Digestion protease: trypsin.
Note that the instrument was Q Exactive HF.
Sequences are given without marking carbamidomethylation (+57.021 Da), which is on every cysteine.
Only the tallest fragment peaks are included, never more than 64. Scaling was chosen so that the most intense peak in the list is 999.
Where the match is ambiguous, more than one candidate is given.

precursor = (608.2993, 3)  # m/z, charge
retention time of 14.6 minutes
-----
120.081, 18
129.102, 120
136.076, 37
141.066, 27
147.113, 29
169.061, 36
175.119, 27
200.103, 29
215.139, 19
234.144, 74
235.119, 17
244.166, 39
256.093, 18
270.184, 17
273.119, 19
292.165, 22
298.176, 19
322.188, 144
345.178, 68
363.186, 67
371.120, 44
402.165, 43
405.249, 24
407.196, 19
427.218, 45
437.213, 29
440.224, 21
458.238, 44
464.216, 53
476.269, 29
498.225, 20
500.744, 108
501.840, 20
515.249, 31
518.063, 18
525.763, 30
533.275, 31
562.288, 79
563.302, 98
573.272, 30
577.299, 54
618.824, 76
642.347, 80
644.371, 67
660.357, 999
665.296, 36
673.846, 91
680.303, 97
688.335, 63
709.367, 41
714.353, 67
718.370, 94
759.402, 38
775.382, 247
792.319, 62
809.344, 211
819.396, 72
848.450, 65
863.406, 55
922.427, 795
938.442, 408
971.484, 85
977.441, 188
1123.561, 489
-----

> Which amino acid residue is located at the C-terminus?
That is lysine (K).

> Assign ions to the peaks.
y6+: 660.357
y10+: 1123.561
y8+: 938.442
y7+: 775.382
y1-H2O+: 129.102
y5+: 563.302
y13++: 718.370
y12-H2O++: 673.846
y6-H2O+: 642.347
y10++: 562.288
y11++: 618.824
y2+: 234.144
y15++: 819.396
y3-H2O+: 345.178
y3+: 363.186
GKYD internal: 464.216
PSIE internal: 427.218
b4-NH3+: 371.120
y13-H2O++: 709.367
immonium Y: 136.076
b2-NH3+: 169.061
y1+: 147.113
AQ internal: 200.103
y4+: 476.269
KY internal: 292.165
b3+: 273.119
PSI internal: 298.176
b3-NH3+: 256.093

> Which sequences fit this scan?
ANSDAQLGKYDPSIESK
Estimated probability: 99%
Close rivals: none close

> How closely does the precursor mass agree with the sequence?
With a calculated m/z of 608.2988, the error comes to +0.9 ppm.